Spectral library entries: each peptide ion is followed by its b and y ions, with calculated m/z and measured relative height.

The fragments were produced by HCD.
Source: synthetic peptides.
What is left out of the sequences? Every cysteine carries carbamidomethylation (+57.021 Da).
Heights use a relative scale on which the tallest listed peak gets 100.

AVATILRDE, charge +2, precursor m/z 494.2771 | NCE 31
1) 148.060|1 <y1>
2) 171.113|46 <b2>
3) 242.150|19 <b3>
4) 263.087|2 <y2>
5) 323.182|2 <y5++>
6) 343.198|5 <b4>
7) 419.188|9 <y3>
8) 456.282|1 <b5>
9) 532.273|32 <y4>
10) 645.357|28 <y5>
11) 746.404|38 <y6>
12) 817.441|100 <y7>
13) 916.510|2 <y8>

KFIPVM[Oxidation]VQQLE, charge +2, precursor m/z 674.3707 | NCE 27
1) 148.060|19 <y1>
2) 261.145|33 <y2>
3) 276.171|5 <b2>
4) 366.709|5 <b6++>
5) 389.203|8 <y3>
6) 389.255|100 <b3>
7) 416.243|3 <b7++>
8) 480.273|7 <b8++>
9) 486.307|1 <b4>
10) 517.262|5 <y4>
11) 544.302|39 <b9++>
12) 585.376|10 <b5>
13) 600.844|16 <b10++>
14) 616.330|5 <y5>
15) 732.411|9 <b6>
16) 763.365|3 <y6>
17) 831.480|12 <b7>
18) 959.487|42 <y8>
19) 1072.571|2 <y9>
20) 1087.597|30 <b9>
21) 1200.681|4 <b10>

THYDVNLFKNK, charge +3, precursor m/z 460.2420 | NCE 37
1) 147.113|10 <y1>
2) 239.114|100 <b2>
3) 261.156|61 <y2>
4) 268.663|3 <y4++>
5) 325.205|2 <y5++>
6) 389.251|25 <y3>
7) 402.177|25 <b3>
8) 517.204|69 <b4>
9) 536.319|34 <y4>
10) 616.273|21 <b5>
11) 649.403|11 <y5>
12) 730.315|13 <b6>
13) 763.446|5 <y6>
14) 843.400|2 <b7>
15) 862.515|2 <y7>
16) 977.541|2 <y8>

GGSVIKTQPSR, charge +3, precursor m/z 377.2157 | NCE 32
1) 115.050|13 <b2>
2) 175.119|21 <y1>
3) 180.106|7 <y3++>
4) 202.082|9 <b3>
5) 262.151|8 <y2>
6) 301.151|1 <b4>
7) 358.706|37 <y6++>
8) 359.204|83 <y3>
9) 415.248|23 <y7++>
10) 464.782|3 <y8++>
11) 487.262|18 <y4>
12) 508.298|2 <y9++>
13) 588.310|100 <y5>
14) 716.405|31 <y6>
15) 829.489|7 <y7>

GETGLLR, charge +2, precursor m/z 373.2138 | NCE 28
1) 175.119|19 <y1>
2) 187.071|14 <b2>
3) 280.182|4 <y5++>
4) 288.203|16 <y2>
5) 401.287|6 <y3>
6) 458.309|21 <y4>
7) 559.356|100 <y5>

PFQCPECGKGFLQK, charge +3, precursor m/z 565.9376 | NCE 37
1) 147.113|79 <y1>
2) 245.128|100 <b2>
3) 275.171|36 <y2>
4) 373.187|86 <b3>
5) 388.255|29 <y3>
6) 469.250|15 <y8++>
7) 533.218|79 <b4>
8) 533.771|6 <y9++>
9) 535.324|13 <y4>
10) 581.244|9 <b10++>
11) 582.298|56 <y10++>
12) 592.345|65 <y5>
13) 630.270|7 <b5>
14) 662.313|29 <y11++>
15) 720.440|15 <y6>
16) 726.342|3 <y12++>
17) 759.313|11 <b6>
18) 777.462|39 <y7>
19) 799.876|3 <y13++>
20) 919.344|6 <b7>
21) 937.492|40 <y8>
22) 976.365|5 <b8>
23) 1066.535|17 <y9>
24) 1161.482|2 <b10>
25) 1163.588|66 <y10>
26) 1308.550|2 <b11>
27) 1323.618|13 <y11>

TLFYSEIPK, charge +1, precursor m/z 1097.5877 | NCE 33
1) 147.113|8 <y1>
2) 215.139|60 <b2>
3) 244.166|90 <y2>
4) 357.250|29 <y3>
5) 362.207|100 <b3>
6) 486.292|8 <y4>
7) 525.271|29 <b4>
8) 573.324|18 <y5>
9) 612.303|20 <b5>
10) 736.388|11 <y6>
11) 741.345|50 <b6>
12) 854.429|13 <b7>
13) 883.456|8 <y7>

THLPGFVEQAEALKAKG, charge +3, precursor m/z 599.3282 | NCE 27
1) 204.134|9 <y2>
2) 239.114|73 <b2>
3) 275.171|11 <y3>
4) 294.197|3 <y6++>
5) 327.174|2 <b6++>
6) 352.198|75 <b3>
7) 358.719|4 <y7++>
8) 376.708|8 <b7++>
9) 394.237|6 <y8++>
10) 403.266|12 <y4>
11) 441.229|13 <b8++>
12) 458.267|4 <y9++>
13) 505.259|10 <b9++>
14) 506.272|5 <b5>
15) 516.350|9 <y5>
16) 522.788|7 <y10++>
17) 540.777|6 <b10++>
18) 572.322|2 <y11++>
19) 587.388|15 <y6>
20) 605.299|3 <b11++>
21) 640.817|2 <b12++>
22) 645.856|2 <y12++>
23) 653.341|36 <b6>
24) 674.367|4 <y13++>
25) 716.430|21 <y7>
26) 722.893|100 <y14++>
27) 752.409|26 <b7>
28) 779.435|38 <y15++>
29) 787.467|24 <y8>
30) 796.925|2 <b15++>
31) 881.452|12 <b8>
32) 915.526|10 <y9>
33) 1009.510|6 <b9>
34) 1044.568|10 <y10>
35) 1080.547|2 <b10>
36) 1143.637|2 <y11>

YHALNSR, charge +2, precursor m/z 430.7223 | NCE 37
1) 175.119|22 <y1>
2) 262.151|4 <y2>
3) 301.130|42 <b2>
4) 349.191|32 <y6++>
5) 372.167|4 <b3>
6) 376.194|4 <y3>
7) 489.278|37 <y4>
8) 560.315|100 <y5>
9) 697.374|4 <y6>

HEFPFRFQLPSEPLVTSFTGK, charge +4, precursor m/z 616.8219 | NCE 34
1) 147.113|21 <y1>
2) 204.134|19 <y2>
3) 267.109|49 <b2>
4) 305.182|25 <y3>
5) 414.177|17 <b3>
6) 452.250|16 <y4>
7) 475.271|26 <y9++>
8) 539.282|32 <y5>
9) 545.267|34 <b8++>
10) 601.809|79 <b9++>
11) 640.330|97 <y6>
12) 650.335|14 <b10++>
13) 693.851|17 <b11++>
14) 739.398|85 <y7>
15) 758.373|100 <b12++>
16) 776.407|5 <y20+++>
17) 806.899|16 <b13++>
18) 852.483|25 <y8>
19) 863.441|19 <b14++>
20) 949.535|18 <y9>
21) 977.525|5 <y17++>
22) 1089.526|8 <b8>
23) 1202.611|24 <b9>
24) 1515.738|7 <b12>

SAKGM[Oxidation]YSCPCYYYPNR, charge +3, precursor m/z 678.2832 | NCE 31
1) 159.076|5 <b2>
2) 175.119|10 <y1>
3) 193.611|2 <y3++>
4) 289.162|3 <y2>
5) 327.649|4 <b6++>
6) 371.165|7 <b7++>
7) 386.215|69 <y3>
8) 451.181|2 <b8++>
9) 491.228|10 <b5>
10) 549.278|63 <y4>
11) 566.748|46 <y8++>
12) 579.722|2 <b10++>
13) 646.763|2 <y9++>
14) 654.292|15 <b6>
15) 712.341|100 <y5>
16) 741.324|15 <b7>
17) 875.405|63 <y6>
18) 901.354|29 <b8>
19) 1035.435|19 <y7>
20) 1132.488|47 <y8>
21) 1158.438|6 <b10>

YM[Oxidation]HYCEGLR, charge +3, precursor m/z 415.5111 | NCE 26
1) 175.119|29 <y1>
2) 224.586|3 <b3++>
3) 288.203|10 <y2>
4) 317.652|4 <y5++>
5) 345.224|99 <y3>
6) 386.133|4 <b5++>
7) 448.165|32 <b3>
8) 467.714|44 <y7++>
9) 474.267|77 <y4>
10) 541.231|100 <y8++>
11) 611.228|11 <b4>
12) 634.298|50 <y5>
13) 771.259|5 <b5>
14) 797.361|45 <y6>